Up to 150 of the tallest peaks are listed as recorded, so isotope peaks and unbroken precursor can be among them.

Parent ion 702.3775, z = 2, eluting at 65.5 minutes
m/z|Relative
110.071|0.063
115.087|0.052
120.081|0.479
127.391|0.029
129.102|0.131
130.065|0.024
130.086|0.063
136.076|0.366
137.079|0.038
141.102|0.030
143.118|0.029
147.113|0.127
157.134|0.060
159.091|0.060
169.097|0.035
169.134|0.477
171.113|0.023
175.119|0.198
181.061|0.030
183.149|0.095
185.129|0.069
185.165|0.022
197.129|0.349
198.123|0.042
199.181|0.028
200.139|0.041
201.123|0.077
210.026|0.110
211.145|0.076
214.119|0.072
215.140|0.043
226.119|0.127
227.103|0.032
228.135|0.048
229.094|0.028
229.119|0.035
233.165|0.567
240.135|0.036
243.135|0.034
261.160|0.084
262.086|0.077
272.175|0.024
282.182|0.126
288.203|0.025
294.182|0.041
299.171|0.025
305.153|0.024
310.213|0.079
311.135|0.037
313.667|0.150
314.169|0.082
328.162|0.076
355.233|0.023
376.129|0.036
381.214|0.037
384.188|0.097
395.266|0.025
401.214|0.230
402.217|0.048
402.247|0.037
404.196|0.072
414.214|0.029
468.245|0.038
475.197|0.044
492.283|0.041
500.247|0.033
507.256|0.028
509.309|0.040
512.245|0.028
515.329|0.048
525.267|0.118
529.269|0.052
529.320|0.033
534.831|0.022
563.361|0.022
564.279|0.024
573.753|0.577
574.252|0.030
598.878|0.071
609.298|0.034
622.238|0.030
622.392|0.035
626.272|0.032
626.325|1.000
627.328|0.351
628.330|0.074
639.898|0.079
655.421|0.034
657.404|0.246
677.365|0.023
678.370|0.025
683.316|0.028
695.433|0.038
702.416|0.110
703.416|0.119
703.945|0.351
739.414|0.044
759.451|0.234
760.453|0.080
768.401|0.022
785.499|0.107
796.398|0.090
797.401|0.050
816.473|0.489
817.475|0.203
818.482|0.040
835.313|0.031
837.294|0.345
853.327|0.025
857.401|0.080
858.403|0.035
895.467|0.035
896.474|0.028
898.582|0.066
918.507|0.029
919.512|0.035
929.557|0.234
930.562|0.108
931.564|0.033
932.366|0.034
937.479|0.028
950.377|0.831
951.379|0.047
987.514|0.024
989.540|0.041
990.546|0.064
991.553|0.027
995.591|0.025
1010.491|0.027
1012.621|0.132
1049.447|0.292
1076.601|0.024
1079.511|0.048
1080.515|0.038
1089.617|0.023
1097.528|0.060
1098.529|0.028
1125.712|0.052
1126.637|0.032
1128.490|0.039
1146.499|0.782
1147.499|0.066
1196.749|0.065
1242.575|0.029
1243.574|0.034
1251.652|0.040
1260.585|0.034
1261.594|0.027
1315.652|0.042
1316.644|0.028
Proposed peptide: VNNM(ox)LGPFLNLR
How sure: near certain
Formula: C62H102N18O17S; Monoisotopic mass: 1402.7391 Da; Error: +1.0 ppm; Explained intensity: 17%; Bonds covered: 9 of 11; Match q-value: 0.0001; Stretches of unproven order: V1-N2, P7-F8
Identified fragments:
175.12	y1
288.20	y2
402.25	y3
515.33	y4
759.45	y6
816.47	y7
929.56	y8
1076.60	y9
214.12	b2
328.16	b3
475.20	b4
1126.64	y10-CH4SO
311.14	b3-NH3
120.08	Imm-F
760.45	y6 13C
817.48	y7 13C
818.48	y7 13C2
930.56	y8 13C
931.56	y8 13C2

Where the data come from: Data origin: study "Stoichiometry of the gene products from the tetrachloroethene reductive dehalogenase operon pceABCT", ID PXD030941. Taxon: Dehalobacter restrictus. The digesting enzyme was trypsin. Acquisition: HCD on Orbitrap Exploris 480.